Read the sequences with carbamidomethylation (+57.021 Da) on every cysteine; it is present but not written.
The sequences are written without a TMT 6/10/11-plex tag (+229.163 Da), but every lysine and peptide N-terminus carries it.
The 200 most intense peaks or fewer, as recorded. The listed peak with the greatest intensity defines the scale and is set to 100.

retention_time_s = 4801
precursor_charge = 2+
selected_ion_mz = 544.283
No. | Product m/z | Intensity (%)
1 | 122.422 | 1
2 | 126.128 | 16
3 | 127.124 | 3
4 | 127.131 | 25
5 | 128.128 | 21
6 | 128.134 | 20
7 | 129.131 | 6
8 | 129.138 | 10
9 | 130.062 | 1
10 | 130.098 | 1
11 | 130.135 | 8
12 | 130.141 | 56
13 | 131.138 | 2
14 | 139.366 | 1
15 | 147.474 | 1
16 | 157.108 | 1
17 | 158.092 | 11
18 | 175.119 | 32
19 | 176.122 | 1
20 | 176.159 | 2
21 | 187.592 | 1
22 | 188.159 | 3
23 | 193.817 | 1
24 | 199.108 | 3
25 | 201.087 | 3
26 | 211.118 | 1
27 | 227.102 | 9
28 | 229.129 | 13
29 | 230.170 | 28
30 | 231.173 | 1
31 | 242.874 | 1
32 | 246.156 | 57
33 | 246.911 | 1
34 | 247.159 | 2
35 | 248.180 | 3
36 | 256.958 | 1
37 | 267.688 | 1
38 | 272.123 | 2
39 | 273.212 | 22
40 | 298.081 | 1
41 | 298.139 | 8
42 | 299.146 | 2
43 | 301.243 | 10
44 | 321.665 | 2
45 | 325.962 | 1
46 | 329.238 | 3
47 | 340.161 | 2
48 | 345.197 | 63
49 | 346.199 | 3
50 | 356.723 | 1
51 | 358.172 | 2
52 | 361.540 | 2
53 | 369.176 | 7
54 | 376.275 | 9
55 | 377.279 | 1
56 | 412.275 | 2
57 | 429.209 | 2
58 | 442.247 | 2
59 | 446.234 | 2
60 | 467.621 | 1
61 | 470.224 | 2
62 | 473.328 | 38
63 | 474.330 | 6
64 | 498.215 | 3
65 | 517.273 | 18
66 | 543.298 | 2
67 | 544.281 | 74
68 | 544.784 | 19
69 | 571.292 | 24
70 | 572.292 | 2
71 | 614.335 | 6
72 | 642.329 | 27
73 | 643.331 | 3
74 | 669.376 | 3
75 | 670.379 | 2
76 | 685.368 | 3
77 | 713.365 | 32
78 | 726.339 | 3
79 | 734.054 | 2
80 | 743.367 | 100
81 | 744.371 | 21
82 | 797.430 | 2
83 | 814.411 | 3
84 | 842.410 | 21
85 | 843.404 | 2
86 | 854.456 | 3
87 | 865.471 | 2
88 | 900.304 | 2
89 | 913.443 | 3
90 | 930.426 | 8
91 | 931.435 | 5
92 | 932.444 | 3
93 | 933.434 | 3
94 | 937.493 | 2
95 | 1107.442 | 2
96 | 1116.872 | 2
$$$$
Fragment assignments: reporter 126.13; reporter 127.12; reporter 127.13; reporter 128.13; reporter 128.13; reporter 129.13; reporter 129.14; reporter 130.14; reporter 130.14; reporter 131.14; y(1)-H2O 157.11; y(1)-NH3 158.09; y(1) 175.12; y(1) isotope 176.12; int. PE-CO 199.11; int. EA 201.09; int. PE 227.10; y(2)-NH3 229.13; whole tag 230.17; whole tag isotope 231.17; y(2) 246.16; y(2) isotope 247.16; int. EAA 272.12; int. PEA 298.14; int. PEA isotope 299.15; b(1) 345.20; b(1) isotope 346.20; y(3)-NH3 358.17; int. PEAA 369.18; y(4)-NH3 429.21; b(2) 442.25; y(4) 446.23; int. PEAAE 498.22; y(5) 517.27; prec 2+ 544.28; prec 2+ isotope 544.78; b(3) 571.29; b(3) isotope 572.29; a(4) 614.34; b(4) 642.33; b(4) isotope 643.33; a(5) 685.37; b(5) 713.37; y(7)-NH3 726.34; y(7) 743.37; y(7) isotope 744.37; a(6) 814.41; b(6) 842.41; b(7) 913.44
Rank 1: DPEAAEAR - confident, 99%
Calculated monoisotopic mass: 1086.5508 Da | Source protein: Versican core protein (VCAN, P13611) | Protein positions: 1423-1430 | Protein's organism: Homo sapiens | Order not shown by the fragments: none

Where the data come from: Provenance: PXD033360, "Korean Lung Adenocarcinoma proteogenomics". The biological material was derived from Homo sapiens. Experimental condition: material: lung tissue; clinical group: never-smoker lung adenocarcinoma without EGFR or ALK alteration; extract: tryptic peptides, high-pH reversed-phase fraction, global proteome; fraction: 18. Cleavage enzyme: trypsin. Data were collected with HCD fragmentation on Q Exactive.